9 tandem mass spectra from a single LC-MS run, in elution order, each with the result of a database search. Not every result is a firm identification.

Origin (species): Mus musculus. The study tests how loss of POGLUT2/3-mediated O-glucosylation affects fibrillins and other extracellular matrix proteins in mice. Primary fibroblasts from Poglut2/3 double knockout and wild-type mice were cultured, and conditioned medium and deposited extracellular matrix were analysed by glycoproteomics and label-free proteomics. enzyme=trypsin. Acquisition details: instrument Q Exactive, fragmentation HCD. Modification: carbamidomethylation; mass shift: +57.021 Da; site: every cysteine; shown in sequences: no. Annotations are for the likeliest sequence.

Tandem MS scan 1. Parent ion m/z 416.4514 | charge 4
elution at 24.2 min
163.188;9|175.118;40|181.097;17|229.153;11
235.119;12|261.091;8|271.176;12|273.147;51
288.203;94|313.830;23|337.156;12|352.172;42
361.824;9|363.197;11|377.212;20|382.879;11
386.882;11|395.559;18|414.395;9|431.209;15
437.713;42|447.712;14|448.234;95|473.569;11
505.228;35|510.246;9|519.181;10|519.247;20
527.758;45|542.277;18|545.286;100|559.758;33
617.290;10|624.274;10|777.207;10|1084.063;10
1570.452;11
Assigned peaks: 175.118 = y1 | 181.097 = b2-CH4SO | 235.119 = int(PH) | 271.176 = y2-NH3 | 273.147 = y4²⁺ | 288.203 = y2 | 431.209 = y3-NH3 | 448.234 = y3 | 473.569 = y12³⁺ | 545.286 = y4 | 559.758 = b10²⁺
Assignment: M(ox)PHIKGHEGDPCLR [85%]
Mods: oxidation on M1; Intensity explained: 52%

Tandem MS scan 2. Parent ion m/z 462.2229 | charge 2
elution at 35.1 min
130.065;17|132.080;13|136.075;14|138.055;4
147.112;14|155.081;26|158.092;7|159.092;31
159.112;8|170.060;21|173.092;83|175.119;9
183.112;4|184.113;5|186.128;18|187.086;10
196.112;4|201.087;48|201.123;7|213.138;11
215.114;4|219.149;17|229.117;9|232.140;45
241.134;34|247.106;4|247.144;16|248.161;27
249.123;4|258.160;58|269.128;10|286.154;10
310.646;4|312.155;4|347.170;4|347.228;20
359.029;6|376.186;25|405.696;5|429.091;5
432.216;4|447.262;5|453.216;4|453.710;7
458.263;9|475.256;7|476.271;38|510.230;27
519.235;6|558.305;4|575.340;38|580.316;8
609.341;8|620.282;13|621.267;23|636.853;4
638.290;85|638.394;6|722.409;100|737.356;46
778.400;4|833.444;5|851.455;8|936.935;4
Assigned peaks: 136.075 = imm. Y | 158.092 = y1-NH3 | 159.092 = imm. W | 175.119 = y1 | 215.114 = y2-NH3 | 232.140 = y2 | 247.106 = y4-NH3²⁺ | 258.160 = a2 | 286.154 = b2 | 310.646 = y5-H2O²⁺ | 347.170 = y3 | 453.216 = precursor-H2O²⁺ | 453.710 = precursor-NH3²⁺ | 510.230 = y4 | 620.282 = y5-H2O | 621.267 = y5-NH3 | 638.290 = y5 | 737.356 = y6
Assignment: WVQYDGR [99%]
Mods: none; Intensity explained: 35%; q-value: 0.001

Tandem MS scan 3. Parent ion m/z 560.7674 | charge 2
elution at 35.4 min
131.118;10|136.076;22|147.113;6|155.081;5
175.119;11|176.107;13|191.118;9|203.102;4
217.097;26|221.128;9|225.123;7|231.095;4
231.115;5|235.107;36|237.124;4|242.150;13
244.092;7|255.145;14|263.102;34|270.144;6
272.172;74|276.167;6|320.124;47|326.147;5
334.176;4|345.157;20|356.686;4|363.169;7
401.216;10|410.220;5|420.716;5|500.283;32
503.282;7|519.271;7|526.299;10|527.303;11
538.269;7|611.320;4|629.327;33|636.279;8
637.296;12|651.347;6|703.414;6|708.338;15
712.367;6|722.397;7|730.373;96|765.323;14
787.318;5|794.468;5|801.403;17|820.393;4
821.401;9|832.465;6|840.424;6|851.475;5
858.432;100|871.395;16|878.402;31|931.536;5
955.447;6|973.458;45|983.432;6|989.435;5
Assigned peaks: 175.119 = y1 | 203.102 = int(TE-CO) | 231.095 = int(TE) | 235.107 = a2 | 244.092 = int(DGA) | 255.145 = y2-NH3 | 263.102 = b2 | 272.172 = y2 | 320.124 = b3 | 356.686 = y6-H2O²⁺ | 401.216 = y3 | 420.716 = y8-H2O²⁺ | 500.283 = y4 | 611.320 = y5-H2O | 629.327 = y5 | 712.367 = y6-H2O | 730.373 = y6 | 801.403 = y7 | 840.424 = y8-H2O | 858.432 = y8 | 955.447 = y9-H2O | 973.458 = y9
Assignment: FDGATEVEPR [99%]
Mods: none; Intensity explained: 61%; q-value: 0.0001; Protein: Protein Wnt-4 (Wnt4, P22724); Protein's organism: Mus musculus

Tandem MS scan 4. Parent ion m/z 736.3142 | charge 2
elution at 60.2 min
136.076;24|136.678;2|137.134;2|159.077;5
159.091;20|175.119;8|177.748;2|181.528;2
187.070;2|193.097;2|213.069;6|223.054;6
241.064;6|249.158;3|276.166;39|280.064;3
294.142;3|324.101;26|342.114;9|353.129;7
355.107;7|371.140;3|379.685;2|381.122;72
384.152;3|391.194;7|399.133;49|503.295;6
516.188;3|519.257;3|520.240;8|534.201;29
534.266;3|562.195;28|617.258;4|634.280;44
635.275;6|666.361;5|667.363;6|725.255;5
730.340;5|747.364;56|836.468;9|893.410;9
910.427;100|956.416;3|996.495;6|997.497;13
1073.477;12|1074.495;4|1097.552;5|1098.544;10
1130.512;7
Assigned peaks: none made
Assignment: unassigned

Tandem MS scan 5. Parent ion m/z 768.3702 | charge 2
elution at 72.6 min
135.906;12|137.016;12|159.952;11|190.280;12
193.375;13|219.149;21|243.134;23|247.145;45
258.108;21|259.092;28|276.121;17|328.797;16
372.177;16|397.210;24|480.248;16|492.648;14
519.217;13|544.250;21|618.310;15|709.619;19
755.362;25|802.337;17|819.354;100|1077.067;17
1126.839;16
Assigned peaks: none made
Assignment: unknown

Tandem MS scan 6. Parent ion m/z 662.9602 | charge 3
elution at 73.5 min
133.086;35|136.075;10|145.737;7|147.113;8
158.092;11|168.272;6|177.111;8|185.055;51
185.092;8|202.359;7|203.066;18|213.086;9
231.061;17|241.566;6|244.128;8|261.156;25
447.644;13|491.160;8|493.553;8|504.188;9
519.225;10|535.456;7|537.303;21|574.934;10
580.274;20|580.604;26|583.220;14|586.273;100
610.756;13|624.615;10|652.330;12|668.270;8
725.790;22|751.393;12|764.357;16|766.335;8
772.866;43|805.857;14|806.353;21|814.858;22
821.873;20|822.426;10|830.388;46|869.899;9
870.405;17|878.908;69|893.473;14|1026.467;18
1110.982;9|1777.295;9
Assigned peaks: none made
Assignment: no peptide assigned

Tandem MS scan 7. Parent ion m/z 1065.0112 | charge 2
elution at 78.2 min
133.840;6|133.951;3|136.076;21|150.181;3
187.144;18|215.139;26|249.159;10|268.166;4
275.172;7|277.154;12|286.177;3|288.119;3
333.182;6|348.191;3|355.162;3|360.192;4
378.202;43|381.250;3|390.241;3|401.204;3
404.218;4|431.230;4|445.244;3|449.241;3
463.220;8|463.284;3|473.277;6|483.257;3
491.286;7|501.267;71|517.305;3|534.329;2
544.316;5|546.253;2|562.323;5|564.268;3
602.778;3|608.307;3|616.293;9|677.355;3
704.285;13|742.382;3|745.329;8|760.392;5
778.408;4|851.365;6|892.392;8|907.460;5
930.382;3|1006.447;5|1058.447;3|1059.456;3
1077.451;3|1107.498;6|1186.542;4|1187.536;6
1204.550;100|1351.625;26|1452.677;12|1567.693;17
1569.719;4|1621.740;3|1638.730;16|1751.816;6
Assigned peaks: none made
Assignment: unknown

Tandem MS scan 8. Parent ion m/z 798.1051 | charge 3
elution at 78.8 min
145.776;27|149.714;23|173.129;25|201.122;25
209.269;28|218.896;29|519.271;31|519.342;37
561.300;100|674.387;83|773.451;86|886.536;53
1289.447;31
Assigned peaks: 173.129 = a2 | 201.122 = b2 | 561.300 = y5 | 674.387 = y6 | 773.451 = y7 | 886.536 = y8
Assignment: SLSAGKEQPFINSFLVLPSTTR [60%]

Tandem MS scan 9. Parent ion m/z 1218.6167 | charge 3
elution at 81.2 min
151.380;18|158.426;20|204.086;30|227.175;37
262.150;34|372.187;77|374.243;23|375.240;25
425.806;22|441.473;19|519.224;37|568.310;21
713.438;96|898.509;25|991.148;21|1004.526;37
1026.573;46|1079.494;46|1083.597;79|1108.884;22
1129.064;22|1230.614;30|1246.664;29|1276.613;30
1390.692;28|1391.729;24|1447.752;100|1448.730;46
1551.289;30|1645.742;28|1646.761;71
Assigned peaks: none made
Assignment: unidentified